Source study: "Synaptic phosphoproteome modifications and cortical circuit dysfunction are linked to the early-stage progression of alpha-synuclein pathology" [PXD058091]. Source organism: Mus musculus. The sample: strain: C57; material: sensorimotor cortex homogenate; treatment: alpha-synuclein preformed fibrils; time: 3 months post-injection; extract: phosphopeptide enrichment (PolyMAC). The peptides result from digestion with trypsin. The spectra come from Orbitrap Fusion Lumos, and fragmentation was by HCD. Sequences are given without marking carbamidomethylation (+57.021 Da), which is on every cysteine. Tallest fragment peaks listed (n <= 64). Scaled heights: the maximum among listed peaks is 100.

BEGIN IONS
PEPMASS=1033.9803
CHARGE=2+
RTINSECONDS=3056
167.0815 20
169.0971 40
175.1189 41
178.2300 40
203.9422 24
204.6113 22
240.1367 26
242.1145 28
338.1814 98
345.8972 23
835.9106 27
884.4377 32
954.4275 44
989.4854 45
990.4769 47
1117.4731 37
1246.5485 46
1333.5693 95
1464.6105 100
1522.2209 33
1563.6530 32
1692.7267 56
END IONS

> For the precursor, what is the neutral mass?
Multiplying (m/z − 1.00728) by 2 gives a neutral mass of 2065.946 Da.

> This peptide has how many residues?
Its length is 17 residues.

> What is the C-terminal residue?
It is arginine (R).

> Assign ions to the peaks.
y(1) 175.12
y(2) 338.18
y(8) 954.43
y(9) 1117.47
y(10) 1246.55
y(11) 1333.57
y(12) 1464.61
y(13) 1563.65
y(14) 1692.73

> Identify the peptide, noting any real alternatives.
KFVEVMSEYNATQSDYR (very high, 99%)

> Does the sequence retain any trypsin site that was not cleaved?
No cut occurred after K1, so the count is 1.

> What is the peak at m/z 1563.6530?
What appears at m/z 1563.6530 is y(13), namely the last 13 residues (VMSEYNATQSDYR), charge 1+.

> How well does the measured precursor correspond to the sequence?
The calculated m/z equals 1033.9780; accordingly, the error equals +2.2 ppm.